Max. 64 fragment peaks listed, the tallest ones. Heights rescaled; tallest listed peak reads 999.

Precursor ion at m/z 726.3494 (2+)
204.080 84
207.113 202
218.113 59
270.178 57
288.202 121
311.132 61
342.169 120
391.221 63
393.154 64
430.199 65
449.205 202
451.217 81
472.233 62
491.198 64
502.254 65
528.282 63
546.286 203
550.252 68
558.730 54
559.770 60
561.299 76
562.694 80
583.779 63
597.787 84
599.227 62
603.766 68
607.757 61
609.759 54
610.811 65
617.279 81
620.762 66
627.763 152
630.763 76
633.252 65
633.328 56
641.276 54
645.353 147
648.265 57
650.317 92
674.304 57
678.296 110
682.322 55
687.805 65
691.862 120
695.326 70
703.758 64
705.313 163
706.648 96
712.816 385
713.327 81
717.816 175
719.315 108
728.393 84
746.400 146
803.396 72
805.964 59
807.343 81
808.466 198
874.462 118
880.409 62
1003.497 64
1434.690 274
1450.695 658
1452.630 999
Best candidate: AYVDEQTVEEIR
Estimated confidence: secure, 99%
Modifications: none
Formula: C62H98N16O24
Theoretical neutral mass: 1450.6940 Da
Precursor error: -6.7 ppm
Backbone bonds with an ion: 7 of 11
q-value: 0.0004
Protein match: Glutamine--tRNA ligase (glnS, B2UNE7)
Location: 121-132
Precursor neutral mass: 1450.684 Da
Specificity: one end was not made by the enzyme
Fragment matches: 207.11 -> a2, 288.20 -> y2, 449.21 -> b4, 502.25 -> y8²⁺, 528.28 -> y4-H2O, 546.29 -> y4, 559.77 -> y9²⁺, 645.35 -> y5, 682.32 -> y11-NH3²⁺, 728.39 -> y6-H2O, 746.40 -> y6, 807.34 -> b7, 874.46 -> y7, 1003.50 -> y8

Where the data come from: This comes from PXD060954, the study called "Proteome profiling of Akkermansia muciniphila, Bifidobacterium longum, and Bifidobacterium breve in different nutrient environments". In terms of species, the sample is from Akkermansia muciniphila ATCC BAA-835. Sample conditions: strain: ATCC BAA-835; treatment: monoculture; medium: BHI base medium; material: cell pellet; time: 24 h. Proteolysis was carried out with trypsin. Mass spectrometer: timsTOF Pro.